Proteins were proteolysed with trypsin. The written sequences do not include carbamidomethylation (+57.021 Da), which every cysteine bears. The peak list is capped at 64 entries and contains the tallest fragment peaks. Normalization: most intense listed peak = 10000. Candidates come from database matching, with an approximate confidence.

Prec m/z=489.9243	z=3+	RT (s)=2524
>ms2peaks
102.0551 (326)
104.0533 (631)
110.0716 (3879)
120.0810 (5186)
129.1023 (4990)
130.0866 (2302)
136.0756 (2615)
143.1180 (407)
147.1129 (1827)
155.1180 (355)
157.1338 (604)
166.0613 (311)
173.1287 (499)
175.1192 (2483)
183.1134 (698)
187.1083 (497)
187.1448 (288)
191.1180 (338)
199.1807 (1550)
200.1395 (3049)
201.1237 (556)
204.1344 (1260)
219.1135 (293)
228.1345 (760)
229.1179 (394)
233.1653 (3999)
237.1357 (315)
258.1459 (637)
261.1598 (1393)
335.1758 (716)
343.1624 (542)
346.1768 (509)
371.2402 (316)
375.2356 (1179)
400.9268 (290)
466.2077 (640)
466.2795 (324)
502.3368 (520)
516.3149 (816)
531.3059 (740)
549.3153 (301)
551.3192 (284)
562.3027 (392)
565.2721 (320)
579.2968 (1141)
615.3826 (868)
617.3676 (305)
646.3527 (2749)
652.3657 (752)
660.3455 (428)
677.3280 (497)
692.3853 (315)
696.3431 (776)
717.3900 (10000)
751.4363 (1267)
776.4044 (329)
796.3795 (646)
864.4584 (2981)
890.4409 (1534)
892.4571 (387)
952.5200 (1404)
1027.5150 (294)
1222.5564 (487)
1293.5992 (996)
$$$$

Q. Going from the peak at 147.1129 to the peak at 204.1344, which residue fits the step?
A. Taking the difference yields 57.0215, in agreement with glycine (G), residue mass 57.0215.

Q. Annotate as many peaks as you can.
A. 147.1129 [y1], 204.1344 [y2], 335.1758 [y3], 562.3027 [y5], 677.3280 [y6], 776.4044 [y7], 890.4409 [y8], 129.1023 [y1-H2O], 130.0866 [y1-NH3], 187.1083 [y2-NH3], 199.1807 [a2], 343.1624 [int(DVQ)], 466.2077 [int(DVHN)], 104.0533 [imm(M)], 110.0716 [imm(H)]

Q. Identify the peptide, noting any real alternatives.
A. ILDVHNVDVQMGK (prob. 99%)

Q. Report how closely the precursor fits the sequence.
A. The calculated m/z is 489.9257, so the error is -2.8 ppm.

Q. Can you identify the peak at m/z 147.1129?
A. That peak, m/z 147.1129, is y1: the last residue (K), charge 1+.

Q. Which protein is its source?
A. Mitochondrial import inner membrane translocase subunit TIM44 (A0A3Q0KQU6), residues 334 to 346.